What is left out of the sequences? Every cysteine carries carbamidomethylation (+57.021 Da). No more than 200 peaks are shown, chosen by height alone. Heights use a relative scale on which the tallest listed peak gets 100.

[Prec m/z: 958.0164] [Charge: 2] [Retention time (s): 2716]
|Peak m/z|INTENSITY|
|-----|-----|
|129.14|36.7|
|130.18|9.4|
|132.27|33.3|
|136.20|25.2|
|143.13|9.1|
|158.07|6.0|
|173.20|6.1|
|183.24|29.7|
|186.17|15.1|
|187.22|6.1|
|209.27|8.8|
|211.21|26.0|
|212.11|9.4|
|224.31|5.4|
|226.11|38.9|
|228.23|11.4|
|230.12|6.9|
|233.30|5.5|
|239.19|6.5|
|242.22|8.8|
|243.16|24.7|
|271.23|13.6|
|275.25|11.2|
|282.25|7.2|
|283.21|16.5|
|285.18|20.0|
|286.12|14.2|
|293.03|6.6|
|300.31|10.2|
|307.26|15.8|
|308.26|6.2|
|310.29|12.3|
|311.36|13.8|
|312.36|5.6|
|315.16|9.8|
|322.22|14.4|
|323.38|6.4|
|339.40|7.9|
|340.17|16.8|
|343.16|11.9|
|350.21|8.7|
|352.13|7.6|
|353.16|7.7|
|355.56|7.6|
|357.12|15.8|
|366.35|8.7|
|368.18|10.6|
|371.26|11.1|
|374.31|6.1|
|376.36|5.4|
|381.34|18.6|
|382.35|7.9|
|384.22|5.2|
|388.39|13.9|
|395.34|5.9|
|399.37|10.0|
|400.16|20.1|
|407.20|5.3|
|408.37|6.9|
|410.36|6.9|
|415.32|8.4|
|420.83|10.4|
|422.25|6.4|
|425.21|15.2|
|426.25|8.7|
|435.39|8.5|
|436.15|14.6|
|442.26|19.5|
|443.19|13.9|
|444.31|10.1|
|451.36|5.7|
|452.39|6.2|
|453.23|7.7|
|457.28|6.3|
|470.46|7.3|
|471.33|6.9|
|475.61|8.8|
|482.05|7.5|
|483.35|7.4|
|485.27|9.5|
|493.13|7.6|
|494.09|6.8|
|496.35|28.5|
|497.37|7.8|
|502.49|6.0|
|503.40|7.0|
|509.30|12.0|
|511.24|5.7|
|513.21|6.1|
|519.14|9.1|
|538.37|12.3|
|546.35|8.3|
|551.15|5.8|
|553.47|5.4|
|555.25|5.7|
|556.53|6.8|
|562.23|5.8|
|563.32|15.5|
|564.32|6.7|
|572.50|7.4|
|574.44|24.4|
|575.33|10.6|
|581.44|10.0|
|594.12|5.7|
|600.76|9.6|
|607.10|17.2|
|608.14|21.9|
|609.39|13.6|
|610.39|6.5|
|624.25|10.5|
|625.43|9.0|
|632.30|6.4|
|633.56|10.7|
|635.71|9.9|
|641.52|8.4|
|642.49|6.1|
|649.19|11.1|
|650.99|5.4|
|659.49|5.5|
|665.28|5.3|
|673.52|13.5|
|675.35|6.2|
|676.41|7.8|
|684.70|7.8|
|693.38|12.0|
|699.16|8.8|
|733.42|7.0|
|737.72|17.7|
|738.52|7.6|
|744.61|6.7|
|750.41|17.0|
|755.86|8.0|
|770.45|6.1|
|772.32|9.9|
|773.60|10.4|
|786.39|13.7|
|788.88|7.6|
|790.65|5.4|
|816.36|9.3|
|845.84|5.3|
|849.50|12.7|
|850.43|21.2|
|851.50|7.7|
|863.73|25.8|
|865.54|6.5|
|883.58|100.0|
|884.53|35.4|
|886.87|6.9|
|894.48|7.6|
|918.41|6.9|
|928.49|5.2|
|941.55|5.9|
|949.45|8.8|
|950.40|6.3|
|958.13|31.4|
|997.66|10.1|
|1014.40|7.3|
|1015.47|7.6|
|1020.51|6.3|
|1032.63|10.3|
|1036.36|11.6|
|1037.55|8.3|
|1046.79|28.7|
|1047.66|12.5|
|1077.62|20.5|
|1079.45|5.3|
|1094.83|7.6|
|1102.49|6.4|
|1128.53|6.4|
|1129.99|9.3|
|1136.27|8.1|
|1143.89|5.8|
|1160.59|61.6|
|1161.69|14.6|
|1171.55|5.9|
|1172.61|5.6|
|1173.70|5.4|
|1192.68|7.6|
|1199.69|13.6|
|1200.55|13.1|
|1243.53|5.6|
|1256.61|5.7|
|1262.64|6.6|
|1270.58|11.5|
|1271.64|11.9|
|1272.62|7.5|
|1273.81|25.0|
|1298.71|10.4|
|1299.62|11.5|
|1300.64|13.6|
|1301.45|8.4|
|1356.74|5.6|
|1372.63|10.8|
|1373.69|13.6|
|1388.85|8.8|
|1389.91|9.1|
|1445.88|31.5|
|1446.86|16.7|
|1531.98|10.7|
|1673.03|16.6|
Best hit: NQGGLGDINYPLVADLKK (0.99)
PTMs: none
Bonds covered: 14 of 17
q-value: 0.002
Stretches of unproven order: N1-Q2, P11-L12
Interpreted peaks:
129.14	y1-H2O
136.20	imm(Y)
226.11	b2-NH3
243.16	b2
275.25	y2
282.25	b3-H2O
283.21	b3-NH3
300.31	b3
340.17	b4-NH3
357.12	b4
388.39	y3
442.26	a5
453.23	b5-NH3
503.40	y4
509.30	b6-H2O
574.44	y5
575.33	y5 13C
624.25	b7-H2O
673.52	y6
883.58	y8
884.53	y8 13C
1015.47	b10-NH3
1032.63	b10
1046.79	y9
1047.66	y9 13C
1160.59	y10
1161.69	y10 13C
1273.81	y11
1388.85	y12
1389.91	y12 13C
1445.88	y13
1446.86	y13 13C
1673.03	y16

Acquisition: The digestion used trypsin. The instrument in this experiment was Orbitrap Fusion; ions were fragmented by HCD. Fragment masses are of low resolution, good to about 0.5 m/z.